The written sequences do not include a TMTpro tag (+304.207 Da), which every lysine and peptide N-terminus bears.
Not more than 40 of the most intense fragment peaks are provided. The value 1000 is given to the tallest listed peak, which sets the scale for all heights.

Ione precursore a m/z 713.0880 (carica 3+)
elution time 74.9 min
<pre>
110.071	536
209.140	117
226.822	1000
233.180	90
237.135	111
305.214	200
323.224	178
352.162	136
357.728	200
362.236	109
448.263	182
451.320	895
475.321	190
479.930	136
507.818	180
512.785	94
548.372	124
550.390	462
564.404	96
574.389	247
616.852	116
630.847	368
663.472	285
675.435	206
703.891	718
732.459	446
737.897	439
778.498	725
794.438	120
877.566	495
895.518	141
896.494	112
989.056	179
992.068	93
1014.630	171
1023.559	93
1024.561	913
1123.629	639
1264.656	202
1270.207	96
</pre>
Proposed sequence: GIVTGYEVHVDLVK, probability 50%; or GLVTGYEVHVDLVK, probability 50%
These differ only by I and L, which have the same mass.
Measured neutral mass: 2136.242 Da
Labelled peaks (best match): 110.071 -> imm. H; 209.140 -> int VH-CO; 237.135 -> int VH; 305.214 -> tag ion; 352.162 -> int HVD; 362.236 -> b1; 451.320 -> y1; 475.321 -> b2; 507.818 -> y6++; 550.390 -> y2; 574.389 -> b3; 630.847 -> b9++; 663.472 -> y3; 675.435 -> b4; 732.459 -> b5; 737.897 -> b11++; 778.498 -> y4; 794.438 -> b12++; 877.566 -> y5; 895.518 -> b6; 1014.630 -> y6; 1024.561 -> b7; 1123.629 -> b8

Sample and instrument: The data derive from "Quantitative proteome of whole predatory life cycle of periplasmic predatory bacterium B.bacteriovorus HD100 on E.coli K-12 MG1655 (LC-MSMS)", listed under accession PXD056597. The specimen is from Bdellovibrio bacteriovorus HD100. Digestion: trypsin. These spectra were measured on Orbitrap Fusion Lumos.